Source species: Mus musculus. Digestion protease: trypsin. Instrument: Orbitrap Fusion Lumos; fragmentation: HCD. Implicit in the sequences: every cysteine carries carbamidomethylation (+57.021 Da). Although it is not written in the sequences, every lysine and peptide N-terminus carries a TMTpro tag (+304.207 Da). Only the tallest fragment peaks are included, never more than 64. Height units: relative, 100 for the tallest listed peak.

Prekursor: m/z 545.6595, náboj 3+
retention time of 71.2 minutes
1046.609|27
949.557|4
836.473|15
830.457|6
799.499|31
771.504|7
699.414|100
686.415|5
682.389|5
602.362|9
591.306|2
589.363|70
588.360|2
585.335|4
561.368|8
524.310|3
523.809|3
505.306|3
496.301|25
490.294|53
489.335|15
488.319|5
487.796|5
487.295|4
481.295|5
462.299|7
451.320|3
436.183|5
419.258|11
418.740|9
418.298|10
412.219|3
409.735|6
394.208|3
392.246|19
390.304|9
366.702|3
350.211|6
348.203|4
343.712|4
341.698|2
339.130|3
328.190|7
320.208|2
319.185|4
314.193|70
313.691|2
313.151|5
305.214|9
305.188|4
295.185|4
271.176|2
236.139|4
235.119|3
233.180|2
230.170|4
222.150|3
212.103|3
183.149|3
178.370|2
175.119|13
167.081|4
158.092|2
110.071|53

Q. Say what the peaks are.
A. imm(H) = 110.07, y(1)-17 = 158.09, y(1) = 175.12, int PN = 212.10, int HP = 235.12, y(2)-17 = 271.18, intact tag = 305.21, int PNT = 313.15, y(6)-17^2 = 341.70, int PLH = 348.20, y(6)^2 = 350.21, y(7)-18^2 = 409.74, int PNTV = 412.22, y(7)^2 = 418.74, b(1) = 419.26, a(2) = 462.30, y(4) = 488.32, b(2) = 490.29, y(9)^2 = 523.81, y(9)^2+i = 524.31, a(3) = 561.37, y(5)-17 = 585.34, b(3) = 589.36, y(5) = 602.36, y(6)-17 = 682.39, b(4) = 686.42, y(6) = 699.41, a(5) = 771.50, b(5) = 799.50, y(7) = 836.47, y(8) = 949.56, y(9) = 1046.61

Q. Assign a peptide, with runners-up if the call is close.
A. NAVPLHPNTVLR (confident, 99%)

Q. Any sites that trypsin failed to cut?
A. Count: 0.